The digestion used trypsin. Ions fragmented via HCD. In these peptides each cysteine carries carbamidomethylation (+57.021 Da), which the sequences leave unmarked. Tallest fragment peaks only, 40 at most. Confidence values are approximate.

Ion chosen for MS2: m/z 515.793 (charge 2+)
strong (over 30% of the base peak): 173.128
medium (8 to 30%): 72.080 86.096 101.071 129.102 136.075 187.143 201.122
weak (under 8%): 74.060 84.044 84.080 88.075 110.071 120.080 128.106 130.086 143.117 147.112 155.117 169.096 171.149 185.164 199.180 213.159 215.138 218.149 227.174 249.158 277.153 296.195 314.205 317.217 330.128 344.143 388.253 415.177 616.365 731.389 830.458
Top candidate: TVVDDIAVAK
Conf.: 99%
Modifications: none; Elemental formula: C45H79N11O16; Theoretical neutral mass: 1029.5706 Da; Bond coverage: 7 of 9; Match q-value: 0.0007; Observed mass: 1029.571 Da; Specificity: one end was not made by the enzyme; Stretches of unproven order: T1-V2, D5-I6
What each peak is: 173.128 (a2); 86.096 (imm. L/I); 201.122 (b2); 72.080 (imm. V); 129.102 (y1-18); 74.060 (a1); 147.112 (y1); 84.080 (imm. K-17); 218.149 (y2); 130.086 (y1-17); 317.217 (y3); 330.128 (int(VDD)); 731.389 (y7); 388.253 (y4); 344.143 (int(DDI)); 616.365 (y6); 830.458 (y8)